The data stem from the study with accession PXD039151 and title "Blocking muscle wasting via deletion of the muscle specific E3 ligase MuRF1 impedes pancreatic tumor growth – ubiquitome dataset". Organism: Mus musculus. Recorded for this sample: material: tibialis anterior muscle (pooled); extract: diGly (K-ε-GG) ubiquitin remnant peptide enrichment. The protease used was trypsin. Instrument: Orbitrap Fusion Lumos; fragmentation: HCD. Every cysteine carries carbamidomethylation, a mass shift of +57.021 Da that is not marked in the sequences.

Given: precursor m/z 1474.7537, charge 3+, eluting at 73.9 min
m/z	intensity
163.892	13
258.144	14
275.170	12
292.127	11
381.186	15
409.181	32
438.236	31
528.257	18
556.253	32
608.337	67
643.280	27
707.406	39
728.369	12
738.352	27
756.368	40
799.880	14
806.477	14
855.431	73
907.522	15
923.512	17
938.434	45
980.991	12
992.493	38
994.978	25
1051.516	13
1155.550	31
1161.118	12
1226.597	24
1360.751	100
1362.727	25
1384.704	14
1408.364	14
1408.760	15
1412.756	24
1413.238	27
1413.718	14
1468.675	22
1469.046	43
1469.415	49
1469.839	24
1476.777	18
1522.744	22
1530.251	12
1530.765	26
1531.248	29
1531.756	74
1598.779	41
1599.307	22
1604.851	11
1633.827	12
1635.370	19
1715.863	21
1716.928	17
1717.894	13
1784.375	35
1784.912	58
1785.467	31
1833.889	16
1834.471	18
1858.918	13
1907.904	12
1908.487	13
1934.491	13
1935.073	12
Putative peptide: AEAHFSLVHYAGTVDYNIIGW(+3.99)LDKNKDPLNETVVGLYQK
Confidence: good, 85%
Monoisotopic mass: 4421.2332 Da; Precursor mass error: +1.4 ppm; Bond coverage: 21 of 38; Organism: Mus musculus; Precursor neutral mass: 4421.239 Da
Assigned peaks:
163.892	13	?
258.144	14	y2-NH3
275.170	12	y2
292.127	11	YQ internal
381.186	15	a4
409.181	32	b4
438.236	31	y3
528.257	18	a5
556.253	32	b5
608.337	67	y5
643.280	27	b6
707.406	39	y6
728.369	12	a7
738.352	27	b7-H2O
756.368	40	b7
799.880	14	b15(2+)
806.477	14	y7
855.431	73	b8
907.522	15	y8
923.512	17	y16(2+)
938.434	45	b17(2+)
980.991	12	?
992.493	38	b9
994.978	25	b18(2+)
1051.516	13	b19(2+)
1155.550	31	b10
1161.118	12	y20(2+)
1226.597	24	b11
1360.751	100	y12
1362.727	25	?
1384.704	14	?
1408.364	14	?
1408.760	15	?
1412.756	24	y24(2+)
1413.238	27	?
1413.718	14	?
1468.675	22	?
1469.046	43	?
1469.415	49	?
1469.839	24	?
1476.777	18	?
1522.744	22	b27-H2O(2+)
1530.251	12	?
1530.765	26	?
1531.248	29	?
1531.756	74	b27(2+)
1598.779	41	b15
1599.307	22	?
1604.851	11	?
1633.827	12	?
1635.370	19	?
1715.863	21	y30(2+)
1716.928	17	?
1717.894	13	y15
1784.375	35	y31(2+)
1784.912	58	?
1785.467	31	?
1833.889	16	?
1834.471	18	?
1858.918	13	?
1907.904	12	?
1908.487	13	?
1934.491	13	?
1935.073	12	?